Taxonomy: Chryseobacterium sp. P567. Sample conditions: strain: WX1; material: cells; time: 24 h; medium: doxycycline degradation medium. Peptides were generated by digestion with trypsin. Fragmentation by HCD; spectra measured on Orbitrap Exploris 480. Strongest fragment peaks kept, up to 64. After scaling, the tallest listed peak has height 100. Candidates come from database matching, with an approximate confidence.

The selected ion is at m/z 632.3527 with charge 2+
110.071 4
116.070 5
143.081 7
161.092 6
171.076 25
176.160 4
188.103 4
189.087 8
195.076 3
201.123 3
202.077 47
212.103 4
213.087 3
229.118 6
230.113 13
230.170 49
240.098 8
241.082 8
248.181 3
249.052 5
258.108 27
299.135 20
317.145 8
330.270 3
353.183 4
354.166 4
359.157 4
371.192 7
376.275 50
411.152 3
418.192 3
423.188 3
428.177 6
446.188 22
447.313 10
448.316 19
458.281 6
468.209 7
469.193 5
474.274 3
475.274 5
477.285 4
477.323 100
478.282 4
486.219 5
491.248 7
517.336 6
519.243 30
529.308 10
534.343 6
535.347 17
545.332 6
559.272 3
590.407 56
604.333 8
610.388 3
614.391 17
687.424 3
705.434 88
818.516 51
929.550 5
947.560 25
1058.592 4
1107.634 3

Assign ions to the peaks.
a2	161.09
b2-H2O	171.08
b2	189.09
internal LD-CO	201.12
internal TQ-H2O	212.10
internal LD	229.12
internal TQ	230.11
intact tag	230.17
internal QE-H2O	240.10
internal QE	258.11
b3-H2O	299.14
b3	317.15
internal QEL-H2O	353.18
internal TQE	359.16
internal QEL	371.19
y1	376.28
a4	418.19
b4-H2O	428.18
b4	446.19
y2	477.32
internal QELD	486.22
y7-H2O^2	529.31
b5	559.27
y3	590.41
y4-H2O	687.42
y4	705.43
y5	818.52
y6-H2O	929.55
y6	947.56
y7-NH3	1058.59

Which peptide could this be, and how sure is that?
{"STQELDITK(+229.16)": 0.99}